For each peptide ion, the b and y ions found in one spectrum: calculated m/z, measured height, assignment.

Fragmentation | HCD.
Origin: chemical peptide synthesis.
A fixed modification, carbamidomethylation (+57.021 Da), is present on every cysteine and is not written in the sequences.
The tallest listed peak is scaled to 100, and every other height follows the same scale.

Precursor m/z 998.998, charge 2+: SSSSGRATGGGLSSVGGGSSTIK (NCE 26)
(147.113, 54) [y(1)]
(260.197, 47) [y(2)]
(361.245, 30) [y(3)]
(448.277, 22) [y(4)]
(562.258, 26) [b(6)]
(592.330, 23) [y(6)]
(633.295, 16) [b(7)]
(649.352, 17) [y(7)]
(703.337, 19) [b(17)++]
(706.373, 100) [y(8)]
(731.848, 16) [b(18)++]
(734.343, 19) [b(8)]
(775.364, 26) [b(19)++]
(791.364, 19) [b(9)]
(805.441, 22) [y(9)]
(868.450, 40) [y(20)++]
(869.404, 19) [b(21)++]
(892.473, 30) [y(10)]
(911.966, 34) [y(21)++]
(925.946, 42) [b(22)++]
(979.505, 40) [y(11)]
(1018.491, 43) [b(12)]
(1092.589, 16) [y(12)]
(1105.523, 40) [b(13)]
(1192.555, 27) [b(14)]
(1263.654, 38) [y(15)]
(1291.624, 89) [b(15)]
(1348.645, 19) [b(16)]
(1405.667, 17) [b(17)]
(1737.800, 27) [b(21)]

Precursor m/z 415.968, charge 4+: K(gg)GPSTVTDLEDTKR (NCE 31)
(175.119, 22) [y(1)]
(202.634, 17) [y(3)++]
(260.148, 3) [y(4)++]
(300.167, 20) [b(2)]
(303.214, 6) [y(2)]
(324.669, 6) [y(5)++]
(326.501, 4) [y(8)+++]
(381.211, 40) [y(6)++]
(393.211, 4) [b(7)++]
(397.219, 5) [b(3)]
(404.262, 20) [y(3)]
(438.725, 42) [y(7)++]
(484.251, 8) [b(4)]
(489.249, 100) [y(8)++]
(519.289, 43) [y(4)]
(538.783, 14) [y(9)++]
(585.299, 37) [b(5)]
(589.307, 8) [y(10)++]
(632.823, 5) [y(11)++]
(648.331, 70) [y(5)]
(681.349, 2) [y(12)++]
(684.367, 6) [b(6)]
(761.415, 42) [y(6)]
(876.442, 23) [y(7)]
(977.490, 20) [y(8)]

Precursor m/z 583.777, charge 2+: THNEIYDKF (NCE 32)
(166.086, 16) [y(1)]
(239.114, 100) [b(2)]
(294.181, 33) [y(2)]
(353.157, 19) [b(3)]
(409.208, 17) [y(3)]
(437.190, 2) [b(7)++]
(482.199, 51) [b(4)]
(501.238, 2) [b(8)++]
(533.254, 28) [y(8)++]
(572.271, 21) [y(4)]
(595.283, 48) [b(5)]
(685.356, 8) [y(5)]
(758.347, 18) [b(6)]
(814.398, 7) [y(6)]
(873.374, 34) [b(7)]
(928.441, 38) [y(7)]
(1001.469, 3) [b(8)]

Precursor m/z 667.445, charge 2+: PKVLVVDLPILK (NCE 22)
(147.113, 13) [y(1)]
(226.155, 100) [b(2)]
(260.197, 10) [y(2)]
(325.223, 59) [b(3)]
(438.307, 56) [b(4)]
(470.334, 39) [y(4)]
(537.376, 74) [b(5)]
(583.418, 40) [y(5)]
(594.392, 7) [b(11)++]
(618.918, 21) [y(11)++]
(636.444, 41) [b(6)]
(698.445, 40) [y(6)]
(751.471, 36) [b(7)]
(797.513, 85) [y(7)]
(864.555, 33) [b(8)]
(896.582, 61) [y(8)]
(1009.666, 81) [y(9)]
(1074.692, 10) [b(10)]
(1108.734, 98) [y(10)]
(1187.776, 12) [b(11)]

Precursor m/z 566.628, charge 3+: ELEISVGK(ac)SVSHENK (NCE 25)
(147.113, 2) [y(1)]
(243.134, 6) [b(2)]
(261.156, 3) [y(2)]
(372.177, 4) [b(3)]
(400.698, 2) [y(7)++]
(485.751, 3) [y(8)++]
(514.262, 34) [y(9)++]
(563.796, 20) [y(10)++]
(607.312, 100) [y(11)++]
(614.289, 3) [y(5)]
(654.843, 1) [b(12)++]
(663.854, 40) [y(12)++]
(719.365, 8) [b(13)++]
(728.383, 38) [b(7)]
(784.918, 2) [y(14)++]
(800.390, 4) [y(7)]
(1027.517, 4) [y(9)]

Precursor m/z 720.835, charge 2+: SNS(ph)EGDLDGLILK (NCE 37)
(147.113, 69) [y(1)]
(202.082, 25) [b(2)]
(260.197, 98) [y(2)]
(369.081, 6) [b(3)]
(373.281, 50) [y(3)]
(486.365, 7) [y(4)]
(543.386, 55) [y(5)]
(658.413, 48) [y(6)]
(771.497, 41) [y(7)]
(886.524, 19) [y(8)]
(943.546, 100) [y(9)]
(1072.589, 26) [y(10)]

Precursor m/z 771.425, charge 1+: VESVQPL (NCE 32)
(132.102, 37) [y(1)]
(229.118, 71) [b(2)]
(229.155, 100) [y(2)]
(316.150, 96) [b(3)]
(357.213, 13) [y(3)]
(415.219, 30) [b(4)]
(543.277, 29) [b(5)]

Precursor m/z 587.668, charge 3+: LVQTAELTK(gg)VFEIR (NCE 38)
(175.119, 30) [y(1)]
(213.160, 26) [b(2)]
(288.203, 64) [y(2)]
(341.218, 7) [b(3)]
(417.246, 27) [y(3)]
(442.266, 2) [b(4)]
(453.264, 7) [y(6)++]
(503.788, 10) [y(7)++]
(560.330, 3) [y(8)++]
(564.314, 100) [y(4)]
(624.851, 1) [y(9)++]
(642.346, 3) [b(6)]
(660.370, 1) [y(10)++]
(663.382, 94) [y(5)]
(710.893, 2) [y(11)++]
(737.401, 3) [b(12)++]
(905.520, 44) [y(6)]
(1006.568, 62) [y(7)]
(1119.652, 33) [y(8)]
(1248.695, 19) [y(9)]
(1319.732, 18) [y(10)]
(1420.779, 8) [y(11)]

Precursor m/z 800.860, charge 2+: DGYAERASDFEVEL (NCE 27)
(132.102, 6) [y(1)]
(173.056, 1) [b(2)]
(261.145, 19) [y(2)]
(336.119, 10) [b(3)]
(360.213, 9) [y(3)]
(407.156, 3) [b(4)]
(483.202, 4) [b(9)++]
(489.255, 2) [y(4)]
(536.199, 1) [b(5)]
(556.736, 11) [b(10)++]
(621.257, 41) [b(11)++]
(670.791, 8) [b(12)++]
(692.300, 5) [b(6)]
(735.313, 3) [b(13)++]
(763.337, 6) [b(7)]
(850.369, 10) [b(8)]
(965.396, 25) [b(9)]
(1065.521, 2) [y(9)]
(1112.464, 21) [b(10)]
(1194.564, 3) [y(10)]
(1241.507, 100) [b(11)]
(1265.601, 3) [y(11)]
(1340.575, 57) [b(12)]
(1469.618, 7) [b(13)]